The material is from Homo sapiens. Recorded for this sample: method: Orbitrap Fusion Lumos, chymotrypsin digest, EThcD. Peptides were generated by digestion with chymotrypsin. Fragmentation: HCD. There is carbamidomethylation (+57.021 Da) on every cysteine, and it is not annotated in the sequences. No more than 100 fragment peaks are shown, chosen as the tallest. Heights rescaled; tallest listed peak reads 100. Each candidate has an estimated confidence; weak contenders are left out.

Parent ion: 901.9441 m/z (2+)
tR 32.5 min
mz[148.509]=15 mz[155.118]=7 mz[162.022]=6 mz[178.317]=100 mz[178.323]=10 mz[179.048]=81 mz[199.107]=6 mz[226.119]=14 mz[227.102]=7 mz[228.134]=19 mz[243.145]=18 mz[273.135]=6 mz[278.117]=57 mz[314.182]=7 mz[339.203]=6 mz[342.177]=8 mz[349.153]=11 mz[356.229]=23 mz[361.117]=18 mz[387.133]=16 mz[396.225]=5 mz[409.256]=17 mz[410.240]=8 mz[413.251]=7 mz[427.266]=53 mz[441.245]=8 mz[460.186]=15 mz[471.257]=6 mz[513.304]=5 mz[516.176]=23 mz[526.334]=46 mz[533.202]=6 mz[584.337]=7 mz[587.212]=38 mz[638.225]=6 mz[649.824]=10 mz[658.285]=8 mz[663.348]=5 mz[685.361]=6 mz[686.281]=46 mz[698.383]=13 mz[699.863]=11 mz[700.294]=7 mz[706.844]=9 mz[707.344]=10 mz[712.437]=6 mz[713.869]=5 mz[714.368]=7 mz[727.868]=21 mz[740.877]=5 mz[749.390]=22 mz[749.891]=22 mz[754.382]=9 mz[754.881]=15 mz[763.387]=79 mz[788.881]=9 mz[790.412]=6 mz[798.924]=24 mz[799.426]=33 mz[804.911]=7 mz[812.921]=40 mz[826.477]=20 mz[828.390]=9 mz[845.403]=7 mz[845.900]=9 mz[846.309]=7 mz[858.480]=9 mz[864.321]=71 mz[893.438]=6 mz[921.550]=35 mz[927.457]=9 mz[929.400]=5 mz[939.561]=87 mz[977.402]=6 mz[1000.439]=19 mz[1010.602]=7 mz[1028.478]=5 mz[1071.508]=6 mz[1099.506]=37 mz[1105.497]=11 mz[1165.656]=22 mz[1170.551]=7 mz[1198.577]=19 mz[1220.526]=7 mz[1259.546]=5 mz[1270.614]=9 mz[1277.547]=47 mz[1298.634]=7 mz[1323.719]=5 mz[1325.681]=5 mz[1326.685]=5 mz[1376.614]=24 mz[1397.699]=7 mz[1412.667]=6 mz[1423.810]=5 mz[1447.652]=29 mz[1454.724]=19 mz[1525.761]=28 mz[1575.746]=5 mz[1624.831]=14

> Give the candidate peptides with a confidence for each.
INKAVGDKLPECEAVC, almost certain

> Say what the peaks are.
179.048,y1
278.117,y2
349.153,y3
638.225,y5
864.321,y7
977.402,y8
1105.497,y9
1220.526,y10
1277.547,y11
1376.614,y12
1447.652,y13
1575.746,y14
845.403,y15++
228.134,b2
356.229,b3
427.266,b4
526.334,b5
698.383,b7
826.477,b8
939.561,b9
1165.656,b11
1325.681,b12
663.348,b12++
1454.724,b13
727.868,b13++
1525.761,b14
763.387,b14++
1624.831,b15
812.921,b15++
460.186,y4-H2O
846.309,y7-H2O
1259.546,y11-H2O
339.203,b3-NH3
409.256,b4-H2O
410.240,b4-NH3
921.550,b9-H2O
754.382,b14-H2O++
199.107,int PE-CO
227.102,int PE
243.145,int NK
314.182,int NKA
361.117,int CEA
387.133,int PEC
413.251,int NKAV
516.176,int PECE
587.212,int PECEA
686.281,int PECEAV
754.881,b14-H2O++ iso1
845.900,y15++ iso1
1326.685,b12 iso1

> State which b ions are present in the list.
b2, b3, b4, b5, b7, b8, b9, b11, b12, b13, b14 and b15.

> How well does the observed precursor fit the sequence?
From the calculated m/z, 901.9424, an error of +1.9 ppm follows.